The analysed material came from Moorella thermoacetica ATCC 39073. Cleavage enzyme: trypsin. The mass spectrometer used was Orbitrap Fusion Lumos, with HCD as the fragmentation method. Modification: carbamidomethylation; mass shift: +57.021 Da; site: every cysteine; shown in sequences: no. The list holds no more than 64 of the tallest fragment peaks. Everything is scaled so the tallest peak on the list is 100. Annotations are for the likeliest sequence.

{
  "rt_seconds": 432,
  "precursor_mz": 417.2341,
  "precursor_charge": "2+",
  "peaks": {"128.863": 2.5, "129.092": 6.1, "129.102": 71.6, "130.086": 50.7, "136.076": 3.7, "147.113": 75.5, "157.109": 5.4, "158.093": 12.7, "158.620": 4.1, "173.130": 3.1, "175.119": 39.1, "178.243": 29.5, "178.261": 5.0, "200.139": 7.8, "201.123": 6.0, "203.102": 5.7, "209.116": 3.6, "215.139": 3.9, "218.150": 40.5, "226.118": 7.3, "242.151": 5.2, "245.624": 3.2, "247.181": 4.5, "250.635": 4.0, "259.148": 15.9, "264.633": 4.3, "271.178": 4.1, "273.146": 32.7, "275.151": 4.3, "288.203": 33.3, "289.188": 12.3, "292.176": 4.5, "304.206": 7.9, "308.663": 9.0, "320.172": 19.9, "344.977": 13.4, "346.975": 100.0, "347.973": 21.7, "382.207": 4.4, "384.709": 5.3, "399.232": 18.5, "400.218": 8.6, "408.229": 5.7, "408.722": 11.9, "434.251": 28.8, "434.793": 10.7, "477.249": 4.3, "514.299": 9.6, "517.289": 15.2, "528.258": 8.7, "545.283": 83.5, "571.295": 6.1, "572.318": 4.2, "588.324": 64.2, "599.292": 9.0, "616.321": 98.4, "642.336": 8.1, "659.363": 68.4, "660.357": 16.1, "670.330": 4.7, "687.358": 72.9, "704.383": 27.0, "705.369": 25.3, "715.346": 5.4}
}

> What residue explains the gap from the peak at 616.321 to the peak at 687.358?
The gap equals 71.037 and corresponds to alanine (A), which has a residue mass of 71.037.

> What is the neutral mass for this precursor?
In daltons, 832.454, from (m/z − 1.00728) × 2.

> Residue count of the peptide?
It has 7 residues.

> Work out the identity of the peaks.
y1 +K = 147.11, y2 +A = 218.15, y3 +A = 289.19, y5 +PQ = 514.30, b2 +RY = 320.17, b4 +PQ = 545.28, b4(2+) = 273.15, b5 +A = 616.32, b5(2+) = 308.66, b6 +A = 687.36, y1-18 = 129.10, y1-17 = 130.09, y2-18 = 200.14, y2-17 = 201.12, y3-18 = 271.18, y4-18 = 399.23, y4-17 = 400.22, b4-17 = 528.26, b4-17(2+) = 264.63, b5-17 = 599.29, b6-17 = 670.33, a2 = 292.18, a4 = 517.29, a5 = 588.32, a6 = 659.36, parent-18(2+) = 408.23, parent-17(2+) = 408.72, internal PQ = 226.12, imm(Y) = 136.08

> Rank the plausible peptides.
{"RYPQAAK": "confident"}

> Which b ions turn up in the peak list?
b2, b4, b5 and b6.